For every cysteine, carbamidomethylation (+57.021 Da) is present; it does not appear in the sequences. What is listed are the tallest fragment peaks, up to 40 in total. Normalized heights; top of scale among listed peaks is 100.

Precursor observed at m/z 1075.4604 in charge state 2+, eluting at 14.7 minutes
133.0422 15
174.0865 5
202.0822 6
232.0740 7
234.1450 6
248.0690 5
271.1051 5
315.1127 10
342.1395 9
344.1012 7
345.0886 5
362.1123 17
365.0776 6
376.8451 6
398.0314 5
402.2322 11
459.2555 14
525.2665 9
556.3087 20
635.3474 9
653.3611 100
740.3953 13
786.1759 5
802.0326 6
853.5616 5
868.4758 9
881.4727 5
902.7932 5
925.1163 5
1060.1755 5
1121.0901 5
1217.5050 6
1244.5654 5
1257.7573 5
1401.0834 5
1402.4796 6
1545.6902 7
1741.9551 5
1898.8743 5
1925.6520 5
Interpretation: NSCATAGESCEDKSPPGPASK (99%)
Mods: only the fixed ones | Monoisotopic mass: 2148.9052 Da | Intensity explained: 63% | Precursor neutral mass: 2148.906 Da
Peak identities: 653.3611 -> y7 | 556.3087 -> y6 | 362.1123 -> b3 | 133.0422 -> imm C(cam) | 459.2555 -> y5 | 740.3953 -> y8 | 402.2322 -> y4 | 635.3474 -> y7-H2O | 1545.6902 -> y15 | 232.0740 -> int CA | 344.1012 -> b3-H2O | 234.1450 -> y2 | 202.0822 -> b2 | 174.0865 -> a2 | 248.0690 -> int SC | 345.0886 -> b3-NH3

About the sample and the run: Recorded for this sample: run type: standard. For these spectra the fragmentation method was HCD. Source: synthetic peptides.